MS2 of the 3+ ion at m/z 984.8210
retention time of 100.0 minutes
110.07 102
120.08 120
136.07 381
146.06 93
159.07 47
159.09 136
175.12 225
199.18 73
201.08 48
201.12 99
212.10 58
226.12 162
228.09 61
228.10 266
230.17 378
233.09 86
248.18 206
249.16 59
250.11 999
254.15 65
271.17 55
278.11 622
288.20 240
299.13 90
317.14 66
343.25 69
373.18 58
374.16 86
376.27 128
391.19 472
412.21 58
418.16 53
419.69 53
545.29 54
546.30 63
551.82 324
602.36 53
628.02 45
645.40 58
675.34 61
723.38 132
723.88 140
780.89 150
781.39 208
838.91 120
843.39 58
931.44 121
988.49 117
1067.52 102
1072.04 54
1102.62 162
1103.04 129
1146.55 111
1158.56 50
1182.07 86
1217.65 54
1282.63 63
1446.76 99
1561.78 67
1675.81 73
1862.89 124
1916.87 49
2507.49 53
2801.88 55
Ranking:
- (tmt)-DLSAYVVNNADDMDRIM(ox)TLGHK(tmt) - weak, 60%
- (tmt)-DLSAYVVNNADDM(ox)DRIMTLGHK(tmt) - very weak, 30%
The doubt is over which residue is modified.
Protein match: Kinesin-like protein KIF3A (Kif3a, P28741); Location: 183-204; Neutral mass: 2951.441 Da
Marked peaks, assuming the first:
- imm. H, 110.07
- imm. Y, 136.07
- whole tag, 230.17
- y1, 376.27
- y10^2+, 723.88
- y11^2+, 781.39
- y12^2+, 838.91
- y14^2+, 931.44
- y10, 1446.76
- y11, 1561.78

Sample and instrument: Species: Mus musculus. Sample details: run type: fraction series; material: striatum; mixed conditions: vehicle + L-dopa and sitagliptin + L-dopa; fraction: fraction 07. The peptides come from proteins digested with trypsin. Recorded with HCD fragmentation (instrument: Orbitrap Exploris 240).